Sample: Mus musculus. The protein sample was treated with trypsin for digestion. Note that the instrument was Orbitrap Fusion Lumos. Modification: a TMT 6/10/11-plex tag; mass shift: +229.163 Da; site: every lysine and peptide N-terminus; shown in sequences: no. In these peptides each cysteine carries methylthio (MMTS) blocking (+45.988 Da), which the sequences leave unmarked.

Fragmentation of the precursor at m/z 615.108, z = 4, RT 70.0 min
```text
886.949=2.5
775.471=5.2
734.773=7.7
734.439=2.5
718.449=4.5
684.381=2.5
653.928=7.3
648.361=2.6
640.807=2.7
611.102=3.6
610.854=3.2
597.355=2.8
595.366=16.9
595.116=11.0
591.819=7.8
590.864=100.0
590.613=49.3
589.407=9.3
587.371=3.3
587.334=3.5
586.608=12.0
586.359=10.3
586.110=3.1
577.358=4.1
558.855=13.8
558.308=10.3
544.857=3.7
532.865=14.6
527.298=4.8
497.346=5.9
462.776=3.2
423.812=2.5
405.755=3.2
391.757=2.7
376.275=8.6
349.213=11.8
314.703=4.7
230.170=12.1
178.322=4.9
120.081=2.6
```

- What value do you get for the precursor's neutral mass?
  (m/z − 1.00728) × 4 = 2456.403 Da.

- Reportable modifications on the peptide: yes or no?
  Yes; phosphorylation on S4.

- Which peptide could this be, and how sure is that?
  RIES(+79.97)LNEEIAFLKK (prob. 99%)

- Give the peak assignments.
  {"376.28": "y1", "423.81": "y3²⁺", "497.35": "y4²⁺", "532.87": "y5²⁺", "589.41": "y6²⁺", "653.93": "y7²⁺", "718.45": "y8²⁺", "775.47": "y9²⁺", "314.70": "b3²⁺", "640.81": "b8²⁺", "349.21": "b4-H3PO4²⁺", "405.76": "b5-H3PO4²⁺", "462.78": "b6-H3PO4²⁺", "527.30": "b7-H3PO4²⁺", "591.82": "b8-H3PO4²⁺", "648.36": "b9-H3PO4²⁺", "590.61": "precursor-H3PO4⁴⁺", "610.85": "precursor-NH3⁴⁺", "120.08": "imm(F)", "230.17": "tag ion", "590.86": "precursor-H3PO4⁴⁺ isotope", "611.10": "precursor-NH3⁴⁺ isotope"}

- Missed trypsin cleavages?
  After R1 and K13; 2 in total.

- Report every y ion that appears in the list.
  y1, y3, y4, y5, y6, y7, y8 and y9.